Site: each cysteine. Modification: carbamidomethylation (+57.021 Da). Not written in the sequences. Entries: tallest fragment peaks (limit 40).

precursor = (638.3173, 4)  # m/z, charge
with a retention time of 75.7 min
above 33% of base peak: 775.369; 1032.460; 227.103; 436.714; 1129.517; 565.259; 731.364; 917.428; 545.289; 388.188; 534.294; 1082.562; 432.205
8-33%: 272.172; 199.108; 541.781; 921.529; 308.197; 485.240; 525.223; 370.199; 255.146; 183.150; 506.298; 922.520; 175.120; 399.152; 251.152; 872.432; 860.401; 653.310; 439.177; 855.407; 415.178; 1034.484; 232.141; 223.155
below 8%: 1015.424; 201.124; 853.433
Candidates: {"HLHCLNPPLPEIPN(+0.98)GEWLCPR": "50%", "HIHCLNPPLPEIPN(+0.98)GEWLCPR": "50%"}
Leucine and isoleucine cannot be told apart here.
Measured neutral mass: 2549.240 Da
Marked peaks for the first candidate:
175.12,y(1)
199.11,internal-PE-28
223.16,a(2)
227.10,internal-PE
251.15,b(2)
255.15,y(2)-17
272.17,y(2)
308.20,internal-PPL
370.20,b(3)-18
388.19,b(6)^2
399.15,internal-PN(+0.98)GE
415.18,y(3)-17
432.21,y(3)
436.71,b(7)^2
485.24,b(8)^2
525.22,internal-HCLN
534.29,internal-PPLPE
541.78,b(9)^2
545.29,y(4)
565.26,y(9)^2
731.36,y(5)
775.37,b(6)
855.41,b(7)-17
860.40,y(6)
872.43,b(7)
917.43,y(7)
1015.42,y(8)-17
1032.46,y(8)
1082.56,b(9)
1129.52,y(9)

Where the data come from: The sample originates from Homo sapiens. Conditions of this sample: material: cultured colon cancer cells; method: Q Exactive LC-MS/MS. Fragmentation | HCD.